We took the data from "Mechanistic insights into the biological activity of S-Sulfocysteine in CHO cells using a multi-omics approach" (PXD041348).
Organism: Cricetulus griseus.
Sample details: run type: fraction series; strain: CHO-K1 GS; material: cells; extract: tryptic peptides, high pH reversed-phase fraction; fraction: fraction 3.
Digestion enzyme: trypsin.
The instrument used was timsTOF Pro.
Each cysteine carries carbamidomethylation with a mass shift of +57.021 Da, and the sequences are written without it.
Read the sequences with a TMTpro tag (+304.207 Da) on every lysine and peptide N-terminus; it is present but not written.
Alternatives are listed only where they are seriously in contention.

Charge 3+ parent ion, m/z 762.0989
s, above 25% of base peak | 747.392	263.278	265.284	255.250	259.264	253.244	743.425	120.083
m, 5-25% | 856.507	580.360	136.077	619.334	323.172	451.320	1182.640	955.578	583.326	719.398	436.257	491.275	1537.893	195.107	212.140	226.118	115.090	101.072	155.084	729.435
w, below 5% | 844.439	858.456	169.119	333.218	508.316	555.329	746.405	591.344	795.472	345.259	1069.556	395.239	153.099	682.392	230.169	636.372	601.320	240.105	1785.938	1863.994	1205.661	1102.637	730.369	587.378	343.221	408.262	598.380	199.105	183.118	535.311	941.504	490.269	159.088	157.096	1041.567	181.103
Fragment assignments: immonium Q 101.07, immonium F 120.08, immonium Y 136.08, internal QPP 323.17, internal PPQL 436.26, y1 451.32, b2 491.28, y2 580.36, internal PPQLF 583.33, a3 591.34, b3-H2O 601.32, b3 619.33, internal PPQLFV 682.39, a4 719.40, b4-NH3 730.37, y3 743.43, b4 747.39, b5 844.44, y4 856.51, b6 941.50, y5 955.58, a7 1041.57, b7 1069.56, y6 1102.64, b8 1182.64, y10 1537.89
Sequences that fit: {"GEQQPPQLFVLYEK": "99%"}
Calculated monoisotopic mass: 2283.2760 Da; Mass error: -0.5 ppm; Share of listed intensity explained: 45%; Bonds covered: 12 of 13; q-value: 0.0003; Order taken from the database: G1-E2